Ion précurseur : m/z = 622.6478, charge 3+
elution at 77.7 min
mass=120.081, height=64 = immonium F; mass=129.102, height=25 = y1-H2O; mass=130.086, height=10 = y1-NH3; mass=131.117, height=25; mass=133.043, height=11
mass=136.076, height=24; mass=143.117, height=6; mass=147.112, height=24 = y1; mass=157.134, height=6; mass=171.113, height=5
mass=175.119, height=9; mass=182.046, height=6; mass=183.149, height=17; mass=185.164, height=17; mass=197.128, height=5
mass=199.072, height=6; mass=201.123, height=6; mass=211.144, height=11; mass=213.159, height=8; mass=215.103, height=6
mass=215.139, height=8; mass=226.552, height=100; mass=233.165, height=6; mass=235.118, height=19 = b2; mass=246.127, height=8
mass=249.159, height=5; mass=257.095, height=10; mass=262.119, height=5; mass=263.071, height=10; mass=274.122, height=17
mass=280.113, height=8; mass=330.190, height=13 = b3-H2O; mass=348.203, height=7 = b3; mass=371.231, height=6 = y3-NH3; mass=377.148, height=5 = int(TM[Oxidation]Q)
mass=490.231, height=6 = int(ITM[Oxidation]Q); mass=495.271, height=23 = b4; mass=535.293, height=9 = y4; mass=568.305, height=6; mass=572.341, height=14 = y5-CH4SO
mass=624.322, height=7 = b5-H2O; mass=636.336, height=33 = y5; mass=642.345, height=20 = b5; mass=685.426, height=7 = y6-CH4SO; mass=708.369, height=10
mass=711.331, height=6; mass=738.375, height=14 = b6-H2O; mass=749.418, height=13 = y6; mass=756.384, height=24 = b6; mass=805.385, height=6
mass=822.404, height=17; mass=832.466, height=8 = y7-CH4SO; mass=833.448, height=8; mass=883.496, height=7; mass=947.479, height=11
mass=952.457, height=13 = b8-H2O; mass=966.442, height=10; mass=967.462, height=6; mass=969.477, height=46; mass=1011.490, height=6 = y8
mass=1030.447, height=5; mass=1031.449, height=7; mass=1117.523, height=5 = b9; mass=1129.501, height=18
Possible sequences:
1. HPIFFNVDM[Oxidation]ITM[Oxidation]QIK (0.99)
Mods: oxidation on M9 and oxidation on M12; Explained intensity: 42%; Backbone bonds with an ion: 10 of 14; Source protein: Dipeptidase, putative (Ferpe_1227, H9UCS2); Location: 348-362

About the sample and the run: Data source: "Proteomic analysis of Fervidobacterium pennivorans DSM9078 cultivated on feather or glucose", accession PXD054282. The sample was prepared from Fervidobacterium pennivorans DSM 9078. Recorded for this sample: strain: DSM 9078; genome: CP003260. Protease used: trypsin. Measurements were performed with Orbitrap Exploris 480 as the instrument.